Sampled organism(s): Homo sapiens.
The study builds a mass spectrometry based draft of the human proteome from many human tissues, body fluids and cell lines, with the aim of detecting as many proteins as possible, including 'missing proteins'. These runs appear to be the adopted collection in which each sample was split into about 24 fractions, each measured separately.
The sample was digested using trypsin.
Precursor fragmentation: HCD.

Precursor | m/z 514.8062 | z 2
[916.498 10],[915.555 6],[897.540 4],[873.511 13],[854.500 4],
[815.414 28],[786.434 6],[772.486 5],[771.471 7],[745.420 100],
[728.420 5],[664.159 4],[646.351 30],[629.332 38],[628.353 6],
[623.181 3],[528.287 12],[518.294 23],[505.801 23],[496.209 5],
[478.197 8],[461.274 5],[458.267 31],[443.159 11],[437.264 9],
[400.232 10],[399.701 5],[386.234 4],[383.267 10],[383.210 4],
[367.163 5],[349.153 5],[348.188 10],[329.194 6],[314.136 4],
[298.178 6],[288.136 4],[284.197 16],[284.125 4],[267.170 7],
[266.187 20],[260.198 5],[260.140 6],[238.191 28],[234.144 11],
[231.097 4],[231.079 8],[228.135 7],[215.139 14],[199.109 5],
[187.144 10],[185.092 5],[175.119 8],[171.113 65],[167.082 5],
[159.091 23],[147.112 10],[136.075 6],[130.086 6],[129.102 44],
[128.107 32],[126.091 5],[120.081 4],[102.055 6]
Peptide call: [+42.0106]-IKVQGLNSK (confidence 99%)
Modified residues: acetylation on the N-terminus
Elemental formula: C45H81N13O14
Calculated mass: 1027.6026 Da
Precursor error: -4.6 ppm
Intensity explained: 57%
From protein: Filamin-C (FLNC, Q14315)
Location: 969-977
Organism: Homo sapiens
Observed mass: 1027.598 Da
Order not fixed by the main ion series: none
Annotation:
* 128.107 = a1
* 129.102 = y1-H2O
* 130.086 = y1-NH3
* 147.112 = y1
* 171.113 = internal GL
* 228.135 = internal VQ
* 234.144 = y2
* 266.187 = b2-H2O
* 267.170 = b2-NH3
* 284.197 = b2
* 348.188 = y3
* 383.267 = b3
* 437.264 = y8^2
* 461.274 = y4
* 505.801 = prec-H2O^2
* 518.294 = y5
* 629.332 = y6-NH3
* 646.351 = y6
* 745.420 = y7
* 873.511 = y8
Likely also present: ITWTQAPGR (2+, m/z 515.28): y1 175.119, b2 215.139, y3 329.194, y4 400.232, y5 528.287, y7 815.414